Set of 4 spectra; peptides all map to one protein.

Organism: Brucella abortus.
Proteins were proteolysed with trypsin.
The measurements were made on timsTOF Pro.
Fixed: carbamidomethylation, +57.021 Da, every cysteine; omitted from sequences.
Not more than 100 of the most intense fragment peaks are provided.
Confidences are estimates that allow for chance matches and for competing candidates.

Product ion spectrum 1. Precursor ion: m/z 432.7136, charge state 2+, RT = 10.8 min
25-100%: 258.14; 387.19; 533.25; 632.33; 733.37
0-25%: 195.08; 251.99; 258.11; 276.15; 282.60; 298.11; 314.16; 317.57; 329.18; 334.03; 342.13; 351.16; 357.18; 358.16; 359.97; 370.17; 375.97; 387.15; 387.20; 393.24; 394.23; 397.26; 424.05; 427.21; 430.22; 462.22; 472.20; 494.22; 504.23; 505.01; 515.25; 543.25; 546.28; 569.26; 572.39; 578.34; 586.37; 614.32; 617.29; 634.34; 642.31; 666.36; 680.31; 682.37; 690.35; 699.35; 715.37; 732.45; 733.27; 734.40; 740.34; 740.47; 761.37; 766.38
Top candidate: MTVAGEEK
Confidence: firm
Annotation: [(276.15, "y2"), (462.22, "y4"), (533.25, "y5"), (632.33, "y6"), (733.37, "y7"), (258.14, "y2-H2O"), (387.19, "y3-H2O"), (515.25, "y5-H2O"), (614.32, "y6-H2O"), (715.37, "y7-H2O"), (314.16, "b3-H2O"), (258.11, "internal AGE"), (329.18, "internal TVAG"), (357.18, "internal VAGE"), (387.15, "internal AGEE")]

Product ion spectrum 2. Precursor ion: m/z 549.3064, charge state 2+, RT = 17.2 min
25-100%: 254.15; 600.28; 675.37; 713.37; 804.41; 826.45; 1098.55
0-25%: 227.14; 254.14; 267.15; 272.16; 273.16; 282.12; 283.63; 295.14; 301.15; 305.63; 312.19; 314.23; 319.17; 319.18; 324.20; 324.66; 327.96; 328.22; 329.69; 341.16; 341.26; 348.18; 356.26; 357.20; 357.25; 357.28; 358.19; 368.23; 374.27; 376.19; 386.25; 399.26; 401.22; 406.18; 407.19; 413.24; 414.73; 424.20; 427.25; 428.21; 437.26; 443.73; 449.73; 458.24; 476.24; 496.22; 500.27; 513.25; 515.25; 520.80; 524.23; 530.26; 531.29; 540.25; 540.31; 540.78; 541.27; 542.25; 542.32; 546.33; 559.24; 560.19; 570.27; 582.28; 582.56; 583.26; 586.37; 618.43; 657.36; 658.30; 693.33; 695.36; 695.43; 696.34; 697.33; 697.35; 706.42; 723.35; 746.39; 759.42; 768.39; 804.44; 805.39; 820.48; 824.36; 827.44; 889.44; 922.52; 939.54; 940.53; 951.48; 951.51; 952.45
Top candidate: GTLLLSHGGSR
Confidence: firm
Annotation: [(376.19, "y4"), (600.28, "y6"), (713.37, "y7"), (826.45, "y8"), (939.54, "y9"), (520.80, "y10^2"), (272.16, "b3"), (358.19, "y4-H2O"), (582.28, "y6-H2O"), (583.26, "y6-NH3"), (695.36, "y7-H2O"), (696.34, "y7-NH3"), (348.18, "y7-H2O^2"), (922.52, "y9-NH3"), (254.15, "b3-H2O"), (540.31, "precursor-H2O^2"), (282.12, "internal SHG"), (328.22, "internal TLL")]
Probably co-isolated: FFEEGDKVK, 2+, precursor 549.78. Ions: b2 295.14, y3 374.27, y6 675.37, y7 804.41, y8 951.48

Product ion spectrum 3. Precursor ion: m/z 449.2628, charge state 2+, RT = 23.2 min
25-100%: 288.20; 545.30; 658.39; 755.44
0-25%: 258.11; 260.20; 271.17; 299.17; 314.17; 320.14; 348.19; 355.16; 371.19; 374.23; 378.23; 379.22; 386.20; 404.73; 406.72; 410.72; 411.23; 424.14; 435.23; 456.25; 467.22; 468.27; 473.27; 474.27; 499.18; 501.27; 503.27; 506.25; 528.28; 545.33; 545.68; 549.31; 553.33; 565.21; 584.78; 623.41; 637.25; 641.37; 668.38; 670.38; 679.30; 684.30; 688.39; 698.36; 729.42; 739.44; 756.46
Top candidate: AAPIAADLR
Confidence: firm
Annotation: [(288.20, "y2"), (474.27, "y4"), (545.30, "y5"), (658.39, "y6"), (755.44, "y7"), (378.23, "y7^2"), (271.17, "y2-NH3"), (386.20, "y3-NH3"), (528.28, "y5-NH3"), (641.37, "y6-NH3"), (258.11, "internal AAD")]

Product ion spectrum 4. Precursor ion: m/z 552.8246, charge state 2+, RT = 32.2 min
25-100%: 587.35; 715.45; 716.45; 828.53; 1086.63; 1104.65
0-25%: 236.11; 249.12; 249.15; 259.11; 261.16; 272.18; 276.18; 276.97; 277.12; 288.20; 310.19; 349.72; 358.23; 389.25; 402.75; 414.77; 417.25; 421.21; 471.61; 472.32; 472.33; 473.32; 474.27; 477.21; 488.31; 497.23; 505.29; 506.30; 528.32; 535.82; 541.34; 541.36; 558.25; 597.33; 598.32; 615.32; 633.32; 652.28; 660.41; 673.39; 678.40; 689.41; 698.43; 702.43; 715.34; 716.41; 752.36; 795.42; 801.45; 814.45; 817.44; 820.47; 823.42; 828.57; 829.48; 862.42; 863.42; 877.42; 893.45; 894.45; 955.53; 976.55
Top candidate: EFLKDALIR
Confidence: firm
Annotation: [(288.20, "y2"), (472.32, "y4"), (587.35, "y5"), (715.45, "y6"), (358.23, "y6^2"), (828.53, "y7"), (414.77, "y7^2"), (488.31, "y8^2"), (277.12, "b2"), (633.32, "b5"), (817.44, "b7"), (698.43, "y6-NH3"), (349.72, "y6-NH3^2"), (259.11, "b2-H2O"), (615.32, "b5-H2O"), (249.12, "a2"), (1104.65, "precursor"), (261.16, "internal FL")]

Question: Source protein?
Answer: D-galactose 1-dehydrogenase, hypothetical (BruAb2_0292, Q579F8).

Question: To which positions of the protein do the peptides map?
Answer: EFLKDALIR (133-141), AAPIAADLR (202-210), GTLLLSHGGSR (242-252), MTVAGEEK (253-260).

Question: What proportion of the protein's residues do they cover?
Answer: Residues covered: 37; residues in the protein: 311; coverage: 12%.